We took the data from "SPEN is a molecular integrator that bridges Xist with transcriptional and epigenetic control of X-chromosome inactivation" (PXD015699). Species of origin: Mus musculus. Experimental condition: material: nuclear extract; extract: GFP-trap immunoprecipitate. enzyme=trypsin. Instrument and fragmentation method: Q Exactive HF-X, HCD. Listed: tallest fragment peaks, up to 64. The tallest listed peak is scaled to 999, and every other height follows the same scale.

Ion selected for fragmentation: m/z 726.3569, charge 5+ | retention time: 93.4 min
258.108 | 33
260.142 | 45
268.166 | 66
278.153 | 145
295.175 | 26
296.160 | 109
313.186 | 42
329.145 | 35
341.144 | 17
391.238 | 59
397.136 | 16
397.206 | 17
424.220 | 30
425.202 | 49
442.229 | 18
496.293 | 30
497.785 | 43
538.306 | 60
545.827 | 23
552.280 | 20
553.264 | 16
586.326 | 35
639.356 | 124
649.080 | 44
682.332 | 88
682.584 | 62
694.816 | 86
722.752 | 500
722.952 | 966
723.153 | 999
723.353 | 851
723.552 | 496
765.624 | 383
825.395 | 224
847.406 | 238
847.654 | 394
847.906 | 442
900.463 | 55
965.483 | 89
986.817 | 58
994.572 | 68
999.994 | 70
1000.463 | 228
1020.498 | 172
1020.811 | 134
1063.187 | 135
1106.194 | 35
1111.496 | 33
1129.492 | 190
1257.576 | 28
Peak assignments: y2-H2O (260.14); y2 (278.15); b3-H2O (295.18); b3-NH3 (296.16); b3 (313.19); internal-AEQ (329.15); y3 (391.24); b4-H2O (424.22); b4-NH3 (425.20); b4 (442.23); y4 (538.31); b5-H2O (552.28); b5-NH3 (553.26); y5 (639.36); y11^2 (694.82); prec-H2O^5 (722.75); prec-NH3^5 (722.95); prec-NH3^5 iso1 (723.15); prec-NH3^5 iso2 (723.35); prec-NH3^5 iso3 (723.55); y9 (1129.49); y10 (1257.58)
Call: QLAEQTEALAREIERLQMEMKEDDMTFLMK 90%
PTMs: none; Elemental formula: C153H255N41O52S4; Theoretical neutral mass: 3626.7453 Da; Taxon: Mus musculus; Order not shown by the fragments: Q1-A3, Q5-E19, E22-M25, M29-K30